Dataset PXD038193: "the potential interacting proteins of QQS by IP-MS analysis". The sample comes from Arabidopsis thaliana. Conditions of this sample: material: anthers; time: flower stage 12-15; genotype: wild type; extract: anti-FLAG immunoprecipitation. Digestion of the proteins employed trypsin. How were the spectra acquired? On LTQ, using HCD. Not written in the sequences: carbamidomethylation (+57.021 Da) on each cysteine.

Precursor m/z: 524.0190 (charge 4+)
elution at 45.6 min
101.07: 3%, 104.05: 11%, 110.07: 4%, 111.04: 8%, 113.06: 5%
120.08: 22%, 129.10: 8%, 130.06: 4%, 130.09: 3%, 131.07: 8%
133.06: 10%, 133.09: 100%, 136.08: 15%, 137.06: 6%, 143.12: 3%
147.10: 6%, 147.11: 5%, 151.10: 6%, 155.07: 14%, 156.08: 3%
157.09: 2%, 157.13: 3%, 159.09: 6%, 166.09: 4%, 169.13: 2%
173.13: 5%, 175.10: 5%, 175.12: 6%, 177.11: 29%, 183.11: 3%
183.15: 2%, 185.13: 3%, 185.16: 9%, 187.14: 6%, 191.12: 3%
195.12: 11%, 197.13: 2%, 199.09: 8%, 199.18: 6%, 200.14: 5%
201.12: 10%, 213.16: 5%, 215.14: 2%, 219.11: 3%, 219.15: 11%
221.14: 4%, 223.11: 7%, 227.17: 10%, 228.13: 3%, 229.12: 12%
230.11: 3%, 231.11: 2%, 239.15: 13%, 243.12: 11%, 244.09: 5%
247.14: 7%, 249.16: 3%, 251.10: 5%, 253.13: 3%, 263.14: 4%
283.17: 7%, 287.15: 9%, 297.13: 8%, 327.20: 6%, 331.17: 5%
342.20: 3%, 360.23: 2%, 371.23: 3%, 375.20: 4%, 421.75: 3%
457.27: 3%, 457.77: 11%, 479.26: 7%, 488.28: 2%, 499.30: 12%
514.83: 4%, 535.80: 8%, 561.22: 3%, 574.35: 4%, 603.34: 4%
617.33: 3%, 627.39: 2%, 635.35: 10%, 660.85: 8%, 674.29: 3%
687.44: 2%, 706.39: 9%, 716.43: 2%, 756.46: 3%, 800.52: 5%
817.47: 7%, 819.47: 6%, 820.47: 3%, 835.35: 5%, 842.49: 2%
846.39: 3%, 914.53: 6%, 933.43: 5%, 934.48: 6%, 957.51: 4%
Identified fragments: 101.07 imm. Q, 136.08 imm. Y, 175.12 y1, 244.09 b2, 421.75 y7^2, 479.26 y8^2, 499.30 y4, 535.80 y9^2, 561.22 b5, 617.33 y10^2, 627.39 y5, 660.85 y11^2, 674.29 b6, 842.49 y7, 957.51 y8
ID: DQTTDLVSYIDSQKPQVR
Match confidence: high, 90%
Lower-ranked matches: none
Molecular formula: C89H145N25O33
Precursor error: +1.5 ppm
Share of listed intensity explained: 12%
Backbone bonds with an ion: 11 of 17
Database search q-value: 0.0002
Measured neutral mass: 2092.047 Da
Stretches of unproven order: D1-Q2, T3-D5, S12-Q13, P15-V17